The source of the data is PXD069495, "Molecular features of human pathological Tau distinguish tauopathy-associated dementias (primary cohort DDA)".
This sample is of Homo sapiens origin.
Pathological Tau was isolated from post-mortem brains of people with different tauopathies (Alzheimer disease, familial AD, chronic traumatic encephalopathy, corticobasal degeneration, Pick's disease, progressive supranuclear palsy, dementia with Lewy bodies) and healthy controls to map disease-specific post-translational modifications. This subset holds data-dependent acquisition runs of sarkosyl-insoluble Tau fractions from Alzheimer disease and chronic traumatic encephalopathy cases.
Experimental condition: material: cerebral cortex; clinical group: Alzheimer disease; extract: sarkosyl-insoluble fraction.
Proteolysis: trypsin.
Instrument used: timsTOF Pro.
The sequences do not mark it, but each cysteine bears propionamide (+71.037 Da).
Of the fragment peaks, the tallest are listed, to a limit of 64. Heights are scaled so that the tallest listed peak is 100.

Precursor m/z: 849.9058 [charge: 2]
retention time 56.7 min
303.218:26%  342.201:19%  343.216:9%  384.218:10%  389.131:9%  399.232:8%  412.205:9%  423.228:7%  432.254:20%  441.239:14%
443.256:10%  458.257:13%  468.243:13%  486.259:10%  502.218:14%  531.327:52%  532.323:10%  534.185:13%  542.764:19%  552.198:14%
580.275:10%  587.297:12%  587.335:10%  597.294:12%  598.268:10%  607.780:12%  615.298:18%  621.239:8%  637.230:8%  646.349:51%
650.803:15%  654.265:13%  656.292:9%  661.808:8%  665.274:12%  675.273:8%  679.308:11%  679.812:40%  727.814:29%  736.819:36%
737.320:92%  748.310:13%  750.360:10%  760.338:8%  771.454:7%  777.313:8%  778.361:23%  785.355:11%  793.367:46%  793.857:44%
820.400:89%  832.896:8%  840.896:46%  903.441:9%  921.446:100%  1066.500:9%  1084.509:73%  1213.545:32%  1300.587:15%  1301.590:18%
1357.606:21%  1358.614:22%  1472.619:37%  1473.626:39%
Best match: LLDGSEYTCDVEKR
ID confidence: near certain, 99%
Formula: C71H115N19O27S
Error: +2.4 ppm
Backbone bonds with an ion: 12 of 13
Source protein: Band 4.1-like protein 3 (EPB41L3, Q9Y2J2)
Position in protein: 116-129
Precursor neutral mass: 1697.797 Da
Peptide ends: one end was not made by the enzyme
Order not shown by the fragments: K13-R14
Ion assignments:
| m/z | ion |
|---|---|
| 303.218 | y2 |
| 432.254 | y3 |
| 531.327 | y4 |
| 646.349 | y5 |
| 820.400 | y6 |
| 921.446 | y7 |
| 1084.509 | y8 |
| 542.764 | y8++ |
| 1213.545 | y9 |
| 1300.587 | y10 |
| 650.803 | y10++ |
| 1357.606 | y11 |
| 679.308 | y11++ |
| 1472.619 | y12 |
| 736.819 | y12++ |
| 793.367 | y13++ |
| 342.201 | b3 |
| 399.232 | b4 |
| 486.259 | b5 |
| 615.298 | b6 |
| 778.361 | b7 |
| 903.441 | y7-H2O |
| 1066.500 | y8-H2O |
| 598.268 | y9-H2O++ |
| 727.814 | y12-H2O++ |
| 468.243 | b5-H2O |
| 597.294 | b6-H2O |
| 760.338 | b7-H2O |
| 840.896 | p-H2O++ |
| 389.131 | internal DGSE |
| 1301.590 | y10 13C |
| 1358.614 | y11 13C |
| 1473.626 | y12 13C |